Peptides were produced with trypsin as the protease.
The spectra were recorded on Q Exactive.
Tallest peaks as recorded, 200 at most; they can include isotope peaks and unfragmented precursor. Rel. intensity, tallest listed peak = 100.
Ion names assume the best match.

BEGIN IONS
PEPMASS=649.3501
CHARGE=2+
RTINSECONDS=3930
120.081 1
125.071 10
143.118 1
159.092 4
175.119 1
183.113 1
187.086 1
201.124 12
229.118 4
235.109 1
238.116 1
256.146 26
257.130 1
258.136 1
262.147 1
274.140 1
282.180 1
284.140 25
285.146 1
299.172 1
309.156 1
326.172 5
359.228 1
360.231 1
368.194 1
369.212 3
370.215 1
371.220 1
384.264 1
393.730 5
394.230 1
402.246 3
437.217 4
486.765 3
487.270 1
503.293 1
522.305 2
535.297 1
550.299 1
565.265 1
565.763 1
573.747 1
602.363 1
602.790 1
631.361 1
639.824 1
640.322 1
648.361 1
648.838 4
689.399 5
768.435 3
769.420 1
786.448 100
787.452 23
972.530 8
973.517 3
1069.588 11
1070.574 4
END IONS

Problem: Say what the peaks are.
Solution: 159.092 = immonium W; 175.119 = y1+; 201.124 = a2+; 229.118 = b2+; 256.146 = PW-CO internal; 284.140 = PW internal; 285.146 = PW internal isotope; 326.172 = b3+; 393.730 = y8++; 394.230 = y8++ isotope; 402.246 = y4+; 486.765 = y9++; 487.270 = y9++ isotope; 503.293 = y5+; 535.297 = y10++; 602.363 = y6+; 689.399 = y7+; 768.435 = y8-H2O+; 769.420 = y8-NH3+; 786.448 = y8+; 787.452 = y8+ isotope; 972.530 = y9+; 1069.588 = y10+

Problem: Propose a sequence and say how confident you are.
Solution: DLPWPSVTGLGR (prob. 0.99)

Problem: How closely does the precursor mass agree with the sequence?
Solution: +2.3 ppm, based on a calculated m/z of 649.3486.

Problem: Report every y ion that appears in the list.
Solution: y1, y4, y5, y6, y7, y8, y9 and y10.

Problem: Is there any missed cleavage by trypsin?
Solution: No, none.